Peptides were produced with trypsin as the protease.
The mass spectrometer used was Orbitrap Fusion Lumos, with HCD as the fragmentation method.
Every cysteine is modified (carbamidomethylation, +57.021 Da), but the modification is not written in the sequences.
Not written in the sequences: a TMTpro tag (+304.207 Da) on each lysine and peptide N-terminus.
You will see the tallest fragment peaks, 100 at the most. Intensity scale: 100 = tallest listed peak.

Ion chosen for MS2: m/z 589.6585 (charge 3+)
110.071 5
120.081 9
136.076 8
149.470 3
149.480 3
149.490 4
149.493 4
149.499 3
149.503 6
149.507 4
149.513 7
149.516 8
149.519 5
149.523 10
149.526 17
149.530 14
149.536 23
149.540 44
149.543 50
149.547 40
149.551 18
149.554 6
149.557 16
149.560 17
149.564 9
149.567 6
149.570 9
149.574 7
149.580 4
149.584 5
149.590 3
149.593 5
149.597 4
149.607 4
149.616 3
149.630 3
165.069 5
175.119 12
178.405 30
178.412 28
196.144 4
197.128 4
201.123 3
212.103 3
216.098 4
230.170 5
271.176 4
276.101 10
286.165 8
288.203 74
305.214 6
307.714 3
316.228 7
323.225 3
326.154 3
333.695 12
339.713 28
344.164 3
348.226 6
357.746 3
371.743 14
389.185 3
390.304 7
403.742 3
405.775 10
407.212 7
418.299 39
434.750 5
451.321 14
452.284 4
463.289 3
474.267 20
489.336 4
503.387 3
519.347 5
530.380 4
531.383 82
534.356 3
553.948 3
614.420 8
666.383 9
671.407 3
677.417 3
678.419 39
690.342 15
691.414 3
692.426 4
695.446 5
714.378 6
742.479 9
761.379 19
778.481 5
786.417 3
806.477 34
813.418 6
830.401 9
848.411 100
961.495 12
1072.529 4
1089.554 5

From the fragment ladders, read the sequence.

Precursor record: m/z 589.6585 | charge 3+ | neutral mass 1765.954 Da.

y series, read from the C-terminus, beginning at water plus a proton (19.018):
y1 175.119: +156.101 = R
y2 288.203: +113.084 = L/I
y ion 474.267: +186.064 = a mass that would fit W, or A + D, or E + G
y ion 690.342: +216.075 = a mass that would fit D + T, or E + S
y ion 761.379: +71.037 = A
y ion 848.411: +87.032 = S
y ion 961.495: +113.084 = L/I
y ion 1089.554: +128.059 = Q
Subtracting the last y ion from MH+: 677.41 = a stretch that the mass alone does not identify

Beginning at a proton (1.007), read the b ions from the N-terminus:
b1 418.299: +417.292 = L/I with the terminal +304.21
b2 531.383: +113.084 = L/I
b3 678.419: +147.036 = M(+15.99)
b4 806.477: +128.058 = Q

Together the steps give LLM[Oxidation]QLSA[216.075][186.064]LR, with each open stretch written as its mass. Any L could be I.

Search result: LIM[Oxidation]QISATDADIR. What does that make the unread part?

216.075 Da is TD, whose residues add up to 216.075.
186.064 Da is AD, whose residues add up to 186.064.
Whole peptide: calculated 1765.957 Da, measured 1765.954.

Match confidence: near certain
Matched peaks:
mz,ion
848.41,y8
531.38,b2
288.20,y2
678.42,b3
418.30,b1
806.48,b4
474.27,y4
761.38,y7
690.34,y6
175.12,y1
961.50,y9
276.10,internal M[Oxidation]Q
742.48,b4-64
830.40,y8-18
614.42,b3-64
390.30,a1
305.21,cleaved tag
1089.55,y10
778.48,a4
1072.53,y10-17
271.18,y2-17
503.39,a2
389.19,internal IM[Oxidation]Q
201.12,internal IS